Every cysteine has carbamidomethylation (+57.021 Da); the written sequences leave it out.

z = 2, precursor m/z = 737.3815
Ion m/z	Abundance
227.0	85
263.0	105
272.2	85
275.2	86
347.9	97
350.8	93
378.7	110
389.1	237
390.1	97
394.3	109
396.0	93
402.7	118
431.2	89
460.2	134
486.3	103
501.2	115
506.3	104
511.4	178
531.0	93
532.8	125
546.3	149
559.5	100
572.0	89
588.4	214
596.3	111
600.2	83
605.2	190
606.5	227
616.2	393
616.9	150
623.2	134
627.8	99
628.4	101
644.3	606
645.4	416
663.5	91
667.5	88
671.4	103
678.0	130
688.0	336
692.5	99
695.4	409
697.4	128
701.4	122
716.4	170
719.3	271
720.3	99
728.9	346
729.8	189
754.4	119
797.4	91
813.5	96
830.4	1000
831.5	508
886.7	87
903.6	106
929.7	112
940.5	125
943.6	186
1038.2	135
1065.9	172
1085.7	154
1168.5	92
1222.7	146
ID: VYMHLPQTDNKK (confidence 99%)
Precursor error: +2.6 ppm
Bond coverage: 8 of 11
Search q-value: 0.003
Protein: DNA-directed RNA polymerase II subunit RPB1 (POLR2A, P24928)
Neutral mass: 1472.748 Da
Residues the ladder does not order: P6-Q7, T8-D9
Peaks accounted for: 275.2 [y2] | 389.1 [y3] | 605.2 [y5] | 830.4 [y7] | 943.6 [y8] | 606.5 [y10++] | 688.0 [y11++] | 263.0 [b2] | 394.3 [b3] | 531.0 [b4] | 644.3 [b5] | 616.2 [a5] | 831.5 [y7 isotope]

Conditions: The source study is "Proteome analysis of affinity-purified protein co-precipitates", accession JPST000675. Material from Homo sapiens was analysed. Recorded for this sample: strain: HEK293T; material: nucleosome/chromatin fraction; extract: affinity purification. Proteolysis was carried out with trypsin. Expect fragment mass errors of up to 0.5 m/z.